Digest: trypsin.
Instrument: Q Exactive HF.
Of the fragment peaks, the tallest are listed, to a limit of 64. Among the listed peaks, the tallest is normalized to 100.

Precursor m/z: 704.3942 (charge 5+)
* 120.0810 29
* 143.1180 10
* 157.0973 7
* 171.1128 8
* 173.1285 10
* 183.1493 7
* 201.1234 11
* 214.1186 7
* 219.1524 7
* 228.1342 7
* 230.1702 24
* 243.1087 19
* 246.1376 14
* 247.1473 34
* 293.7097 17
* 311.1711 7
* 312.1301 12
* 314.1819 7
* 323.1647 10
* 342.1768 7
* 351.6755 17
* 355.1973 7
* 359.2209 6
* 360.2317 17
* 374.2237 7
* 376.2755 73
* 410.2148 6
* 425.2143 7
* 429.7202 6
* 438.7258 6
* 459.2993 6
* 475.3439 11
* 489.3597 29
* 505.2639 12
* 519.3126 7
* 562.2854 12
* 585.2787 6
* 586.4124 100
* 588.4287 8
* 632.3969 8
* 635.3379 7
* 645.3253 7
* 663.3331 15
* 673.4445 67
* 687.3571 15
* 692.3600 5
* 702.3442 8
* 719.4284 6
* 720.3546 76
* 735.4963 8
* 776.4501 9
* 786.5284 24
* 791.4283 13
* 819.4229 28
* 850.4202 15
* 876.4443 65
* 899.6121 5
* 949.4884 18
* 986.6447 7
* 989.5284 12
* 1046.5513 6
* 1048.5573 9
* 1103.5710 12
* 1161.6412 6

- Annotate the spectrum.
  376.28 [y1+ +K(+229.16)]; 489.36 [y2+ +L]; 586.41 [y3+ +P]; 293.71 [y3++]; 673.44 [y4+ +S]; 786.53 [y5+ +L]; 899.61 [y6+ +L]; 986.64 [y7+ +S]; 374.22 [b2+ +(+229.16)-GS]; 505.26 [b3+ +M]; 562.29 [b4+ +G]; 663.33 [b5+ +T]; 720.35 [b6+ +G]; 819.42 [b7+ +V]; 876.44 [b8+ +G]; 989.53 [b9+ +L]; 1046.55 [b10+ +G]; 1103.57 [b11+ +G]; 645.33 [b5-H2O+]; 702.34 [b6-H2O+]; 635.34 [a5+]; 692.36 [a6+]; 791.43 [a7+]; 143.12 [int GL-CO]; 157.10 [int GV]; 171.11 [int GL]; 173.13 [int VT-CO]; 201.12 [int VT]; 214.12 [int VN]; 228.13 [int GLG]; 243.11 [int NQ]; 342.18 [int VNQ]; 120.08 [Imm-F]; 230.17 [cleaved tag]

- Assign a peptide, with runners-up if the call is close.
  (+229.16)-GSMGTGVGLGGFGGAGVGGITAVTVNQSLLSPLK(+229.16), probability 0.99

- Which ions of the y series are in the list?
  y1, y2, y3, y4, y5, y6 and y7.

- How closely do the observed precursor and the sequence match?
  A theoretical m/z of 704.3949 puts the error at -1.0 ppm.

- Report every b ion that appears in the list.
  b2, b3, b4, b5, b6, b7, b8, b9, b10 and b11.